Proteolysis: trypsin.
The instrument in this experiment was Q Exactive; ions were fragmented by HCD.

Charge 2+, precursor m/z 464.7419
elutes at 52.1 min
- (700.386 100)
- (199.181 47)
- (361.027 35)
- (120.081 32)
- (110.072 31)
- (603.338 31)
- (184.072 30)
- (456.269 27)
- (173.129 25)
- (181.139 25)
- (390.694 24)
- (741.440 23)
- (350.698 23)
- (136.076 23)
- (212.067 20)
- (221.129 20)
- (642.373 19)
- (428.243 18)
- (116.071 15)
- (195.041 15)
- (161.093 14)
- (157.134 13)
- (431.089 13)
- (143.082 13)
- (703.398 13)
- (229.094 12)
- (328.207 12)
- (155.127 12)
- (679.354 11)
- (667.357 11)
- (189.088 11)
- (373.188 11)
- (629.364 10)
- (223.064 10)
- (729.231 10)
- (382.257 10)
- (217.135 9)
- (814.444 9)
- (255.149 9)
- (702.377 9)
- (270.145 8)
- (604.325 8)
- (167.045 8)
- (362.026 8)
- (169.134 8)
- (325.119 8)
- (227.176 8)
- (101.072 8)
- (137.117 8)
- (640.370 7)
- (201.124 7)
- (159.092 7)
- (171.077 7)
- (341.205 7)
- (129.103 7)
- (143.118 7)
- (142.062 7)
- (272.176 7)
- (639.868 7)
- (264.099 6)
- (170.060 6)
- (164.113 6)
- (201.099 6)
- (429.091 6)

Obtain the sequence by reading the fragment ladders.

The precursor is at m/z 464.7419, its charge is 2+, and its neutral mass is 927.469 Da.

y ions in order from the C-terminus, measured from water plus a proton (19.018):
y1 181.139: +162.121 = R(+6.02)
y2 328.207: +147.068 = F
y3 456.269: +128.062 = Q
y4 603.338: +147.069 = F
y5 700.386: +97.048 = P
y6 814.444: +114.058 = N
Between the last y ion and the whole peptide (MH+): 114.03 = N

The assignment is NNPFQFR[+6.0201], and calculation gives its mass as 927.466 Da.

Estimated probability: 0.99
Labelled peaks: 101.072 immonium Q | 120.081 immonium F | 164.113 y1-NH3 | 181.139 y1 | 201.099 a2 | 212.067 b2-NH3 | 229.094 b2 | 328.207 y2 | 350.698 y5++ | 373.188 int PFQ | 456.269 y3 | 603.338 y4 | 700.386 y5 | 814.444 y6